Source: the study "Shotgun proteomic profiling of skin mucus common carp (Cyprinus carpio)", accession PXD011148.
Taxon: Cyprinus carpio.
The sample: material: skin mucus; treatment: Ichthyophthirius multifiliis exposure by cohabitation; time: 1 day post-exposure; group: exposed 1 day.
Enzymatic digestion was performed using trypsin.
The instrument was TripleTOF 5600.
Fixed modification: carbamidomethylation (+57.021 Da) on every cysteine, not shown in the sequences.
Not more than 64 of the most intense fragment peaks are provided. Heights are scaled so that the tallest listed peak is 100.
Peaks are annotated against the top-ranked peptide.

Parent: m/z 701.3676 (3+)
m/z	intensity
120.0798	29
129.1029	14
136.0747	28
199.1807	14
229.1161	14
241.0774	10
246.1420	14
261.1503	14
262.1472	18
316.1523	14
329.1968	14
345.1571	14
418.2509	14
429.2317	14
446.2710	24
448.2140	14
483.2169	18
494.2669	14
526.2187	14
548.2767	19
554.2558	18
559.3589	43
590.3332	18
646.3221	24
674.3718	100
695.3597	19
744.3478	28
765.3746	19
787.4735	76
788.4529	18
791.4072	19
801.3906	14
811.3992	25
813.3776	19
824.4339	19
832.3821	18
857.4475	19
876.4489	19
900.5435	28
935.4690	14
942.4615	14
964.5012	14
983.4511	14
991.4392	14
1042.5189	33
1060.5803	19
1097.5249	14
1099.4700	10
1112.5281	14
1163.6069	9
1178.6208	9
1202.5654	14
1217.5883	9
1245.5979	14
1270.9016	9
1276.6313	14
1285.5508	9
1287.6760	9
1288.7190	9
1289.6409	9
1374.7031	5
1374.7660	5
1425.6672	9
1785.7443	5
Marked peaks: 262.1472 = y2; 446.2710 = y4; 559.3589 = y5; 674.3718 = y6; 787.4735 = y7; 900.5435 = y8; 1060.5803 = y9; 695.3597 = y12^2+; 1042.5189 = b11; 1202.5654 = b12; 964.5012 = b19^2+; 765.3746 = y14-H2O^2+; 801.3906 = y15-NH3^2+; 824.4339 = b9-H2O; 876.4489 = b17-H2O^2+; 345.1571 = internal ACL
Candidate sequences:
1) NAIKGAGTEEACLIDILASR - very likely, 90%
Mass error: -1.3 ppm | Matched intensity: 40% | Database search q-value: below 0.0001 | Residues the ladder does not order: N1-T8, E9-A11, L17-A18